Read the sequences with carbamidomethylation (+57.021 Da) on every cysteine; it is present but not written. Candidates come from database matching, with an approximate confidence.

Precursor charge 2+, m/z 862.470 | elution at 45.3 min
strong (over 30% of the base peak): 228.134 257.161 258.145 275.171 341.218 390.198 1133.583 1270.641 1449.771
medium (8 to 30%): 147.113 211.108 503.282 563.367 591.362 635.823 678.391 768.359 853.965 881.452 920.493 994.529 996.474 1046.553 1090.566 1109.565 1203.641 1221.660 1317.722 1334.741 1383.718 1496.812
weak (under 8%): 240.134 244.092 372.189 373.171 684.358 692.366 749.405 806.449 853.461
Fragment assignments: 147.113 (y1); 211.108 (b2-NH3); 228.134 (b2); 244.092 (int N[+0.9840]Q); 257.161 (y2-H2O); 258.145 (y2-NH3); 275.171 (y2); 341.218 (b3); 372.189 (y3-H2O); 373.171 (y3-NH3); 390.198 (y3); 503.282 (y4); 563.367 (a5); 591.362 (b5); 635.823 (y11 2+); 678.391 (b6); 692.366 (y12 2+); 806.449 (b7); 853.461 (precursor-H2O 2+); 853.965 (precursor-NH3 2+); 920.493 (b8); 1046.553 (y9); 1090.566 (b10-H2O); 1133.583 (y10); 1203.641 (b11-H2O); 1221.660 (b11); 1270.641 (y11); 1317.722 (b12-NH3); 1334.741 (b12); 1383.718 (y12); 1449.771 (b13); 1496.812 (y13)
Shortlist:
1) VQLLHSQNTSLIN[+0.9840]QK, probability 99%
Modified residues: deamidation on N13 | Backbone bonds with an ion: 11 of 14 | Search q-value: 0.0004 | Measured neutral mass: 1722.925 Da | Stretches of unproven order: V1-Q2, T9-L11

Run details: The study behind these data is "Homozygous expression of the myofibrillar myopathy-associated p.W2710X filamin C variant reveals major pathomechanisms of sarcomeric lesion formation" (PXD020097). The sample comes from Mus musculus. Experimental condition: material: soleus muscle fiber sarcoplasm, laser-microdissected; extract: tryptic digest. The protease here was trypsin. Run on Q Exactive.